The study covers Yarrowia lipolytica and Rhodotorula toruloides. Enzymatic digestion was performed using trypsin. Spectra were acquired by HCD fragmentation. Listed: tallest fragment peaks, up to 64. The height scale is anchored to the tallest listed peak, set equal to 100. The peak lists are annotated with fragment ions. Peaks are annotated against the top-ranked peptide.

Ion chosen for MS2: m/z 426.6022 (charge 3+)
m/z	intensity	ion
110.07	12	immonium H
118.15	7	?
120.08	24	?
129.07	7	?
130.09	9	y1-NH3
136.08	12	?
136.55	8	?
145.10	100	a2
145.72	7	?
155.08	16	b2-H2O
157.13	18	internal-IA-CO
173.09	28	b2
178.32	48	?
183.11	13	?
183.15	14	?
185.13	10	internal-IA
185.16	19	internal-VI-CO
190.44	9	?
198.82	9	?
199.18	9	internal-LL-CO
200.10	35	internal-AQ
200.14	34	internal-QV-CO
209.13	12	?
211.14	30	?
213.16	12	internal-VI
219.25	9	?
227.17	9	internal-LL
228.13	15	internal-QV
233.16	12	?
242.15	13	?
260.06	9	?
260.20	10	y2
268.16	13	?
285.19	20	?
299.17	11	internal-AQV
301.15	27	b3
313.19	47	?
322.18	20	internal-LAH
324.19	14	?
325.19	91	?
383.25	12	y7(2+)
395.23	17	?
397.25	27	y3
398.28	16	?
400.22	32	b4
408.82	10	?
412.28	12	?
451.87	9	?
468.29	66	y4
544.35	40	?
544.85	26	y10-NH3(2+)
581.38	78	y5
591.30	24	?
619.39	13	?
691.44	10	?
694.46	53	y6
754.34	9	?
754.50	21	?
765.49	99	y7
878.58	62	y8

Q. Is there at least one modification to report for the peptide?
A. No reportable modification.

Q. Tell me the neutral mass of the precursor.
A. It comes to 1276.785 Da, via (m/z − 1.00728) × 3.

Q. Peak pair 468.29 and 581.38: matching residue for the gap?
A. With a residue mass of 113.08, leucine or isoleucine (L/I) matches the gap of 113.09.

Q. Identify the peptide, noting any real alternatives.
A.
1. TAQVIALLAHLK [high]

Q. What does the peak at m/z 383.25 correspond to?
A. The ion observed at m/z 383.25 is y7(2+). It represents the last 7 residues (ALLAHLK), charge 2+.

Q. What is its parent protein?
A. DNA helicase (Rt10032_c04g2072, A0A511KDJ3, Rhodotorula toruloides), residues 781 to 792; number of other genes with the same peptide: 3.

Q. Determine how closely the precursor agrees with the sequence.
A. m/z (calc) = 426.6028; error = -1.5 ppm.

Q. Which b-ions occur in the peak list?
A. b2, b3 and b4.